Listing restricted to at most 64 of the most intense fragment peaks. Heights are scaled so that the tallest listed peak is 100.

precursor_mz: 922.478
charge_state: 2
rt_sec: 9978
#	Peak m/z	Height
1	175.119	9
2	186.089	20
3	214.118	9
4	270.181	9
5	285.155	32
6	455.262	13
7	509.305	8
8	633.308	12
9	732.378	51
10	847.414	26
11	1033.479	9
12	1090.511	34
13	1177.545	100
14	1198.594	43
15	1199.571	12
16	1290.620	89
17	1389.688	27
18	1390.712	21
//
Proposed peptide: LGVGQVISGWDVGVNGMR
Conf.: near certain, 99%
Modifications: none | Molecular formula: C80H130N24O24S | Theoretical neutral mass: 1842.9411 Da | Share of listed intensity explained: 84% | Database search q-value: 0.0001 | From protein: peptidylprolyl isomerase (SHCRBa_029_J02_R_160, A0A059PZV6) | Neutral mass: 1842.941 Da | Order not fixed by the main ion series: L1-V3, G4-Q5, G13-M17
Peak assignments: 175.12 y1, 186.09 internal GQ, 214.12 internal VN, 270.18 b3, 285.16 internal VGQ, 455.26 b5, 633.31 y6, 732.38 y7, 847.41 y8, 1033.48 y9, 1090.51 y10, 1177.55 y11, 1290.62 y12, 1389.69 y13

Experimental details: Protein digestion was performed with trypsin. Acquisition was done on Q Exactive.